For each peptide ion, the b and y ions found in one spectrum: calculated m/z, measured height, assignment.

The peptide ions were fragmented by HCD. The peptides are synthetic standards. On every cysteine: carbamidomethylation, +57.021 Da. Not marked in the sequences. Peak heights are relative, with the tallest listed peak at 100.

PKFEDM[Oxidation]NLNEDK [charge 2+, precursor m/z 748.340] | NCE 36
226.155 <100> = b2
262.140 <65> = y2
505.225 <59> = y4
373.223 <44> = b3
147.113 <34> = y1
1270.526 <29> = y10
618.309 <26> = y5
732.352 <22> = y6
391.182 <20> = y3
994.415 <16> = y8
699.814 <15> = y11²⁺
1123.457 <15> = y9
617.293 <14> = b5
879.388 <8> = y7
502.266 <7> = b4
878.371 <7> = b7
764.328 <5> = b6
991.455 <5> = b8

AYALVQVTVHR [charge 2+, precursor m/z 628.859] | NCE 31
739.421 <100> = y6
306.145 <97> = b3
838.489 <85> = y7
235.108 <58> = b2
611.362 <41> = y5
512.294 <37> = y4
1022.611 <34> = y9
951.573 <30> = y8
419.229 <22> = b4
175.119 <18> = y1
511.809 <15> = y9²⁺
312.178 <11> = y2
476.290 <11> = y8²⁺
411.246 <10> = y3
419.748 <9> = y7²⁺
518.297 <8> = b5
370.214 <5> = y6²⁺
593.341 <4> = y10²⁺
646.356 <4> = b6
745.424 <1> = b7

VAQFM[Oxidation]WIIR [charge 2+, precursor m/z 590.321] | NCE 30
881.470 <100> = y6
1009.529 <48> = y7
587.366 <47> = y4
734.402 <46> = y5
288.203 <41> = y2
171.113 <40> = b2
299.171 <32> = b3
175.119 <28> = y1
401.287 <28> = y3
1080.566 <21> = y8
505.268 <14> = y7²⁺
540.787 <13> = y8²⁺
441.239 <10> = y6²⁺
367.705 <6> = y5²⁺
446.240 <5> = b4

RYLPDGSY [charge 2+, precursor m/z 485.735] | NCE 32
182.081 <100> = y1
433.256 <90> = b3
702.357 <78> = b6
789.389 <62> = b7
645.336 <54> = b5
269.113 <22> = y2
538.214 <15> = y5
320.172 <12> = b2

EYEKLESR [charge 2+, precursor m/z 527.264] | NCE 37
504.278 <100> = y4
632.373 <58> = y5
761.415 <58> = y6
391.194 <53> = y3
262.151 <41> = y2
175.119 <34> = y1
316.690 <19> = y5²⁺
462.743 <19> = y7²⁺
293.113 <18> = b2
924.479 <6> = y7

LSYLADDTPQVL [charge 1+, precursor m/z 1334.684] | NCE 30
456.282 <100> = y4
364.187 <46> = b3
879.409 <19> = b8
548.308 <11> = b5
557.329 <11> = y5
477.271 <10> = b4
663.335 <10> = b6
359.229 <9> = y3
778.362 <8> = b7
787.383 <8> = y7
1104.521 <5> = b10
1203.589 <5> = b11
132.102 <4> = y1

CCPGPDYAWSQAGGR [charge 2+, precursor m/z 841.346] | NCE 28
681.315 <100> = y13²⁺
1361.623 <44> = y13
321.069 <25> = b2
761.369 <14> = y7
832.406 <13> = y8
995.469 <11> = y9
1207.549 <11> = y11
575.290 <9> = y6
1264.571 <9> = y12
604.278 <8> = y11²⁺
289.162 <4> = y3
360.199 <3> = y4
475.143 <3> = b4
632.789 <3> = y12²⁺
175.119 <1> = y1
1110.496 <1> = y10

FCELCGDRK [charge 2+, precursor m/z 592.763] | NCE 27
877.420 <100> = y7
519.229 <76> = y8²⁺
635.293 <60> = y5
308.106 <52> = b2
748.377 <52> = y6
437.149 <40> = b3
303.214 <32> = y2
475.262 <28> = y4
1037.450 <16> = y8
550.233 <12> = b4
147.113 <8> = y1
439.213 <8> = y7²⁺
882.312 <8> = b7

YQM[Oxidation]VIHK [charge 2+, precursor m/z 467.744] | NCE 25
643.360 <100> = y5
292.129 <52> = b2
147.113 <41> = y1
386.213 <30> = y6²⁺
284.172 <25> = y2
771.418 <21> = y6
496.324 <16> = y4
538.233 <16> = b4
439.165 <14> = b3
397.256 <8> = y3
788.376 <8> = b6
322.183 <7> = y5²⁺

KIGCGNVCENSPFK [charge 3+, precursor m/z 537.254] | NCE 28
881.382 <100> = y7
721.352 <93> = y6
630.303 <75> = b6
729.371 <52> = b7
592.309 <43> = y5
441.195 <32> = y7²⁺
391.234 <30> = y3
365.189 <27> = b7²⁺
478.266 <20> = y4
147.113 <13> = y1
315.655 <13> = b6²⁺
490.729 <12> = y8²⁺
459.238 <10> = b4
516.260 <9> = b5
242.186 <8> = b2
980.451 <7> = y8
294.181 <6> = y2
889.402 <6> = b8
610.263 <5> = b11²⁺
299.208 <2> = b3
445.205 <2> = b8²⁺
658.790 <2> = b12²⁺
684.787 <2> = y12²⁺
1018.444 <2> = b9
361.179 <1> = y6²⁺
566.747 <1> = b10²⁺

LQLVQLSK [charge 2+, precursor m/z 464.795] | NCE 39
242.150 <100> = b2
234.145 <72> = y2
347.229 <58> = y3
687.440 <44> = y6
475.287 <39> = y4
574.356 <38> = y5
147.113 <30> = y1
355.234 <10> = b3
454.302 <10> = b4
815.499 <4> = y7
582.361 <1> = b5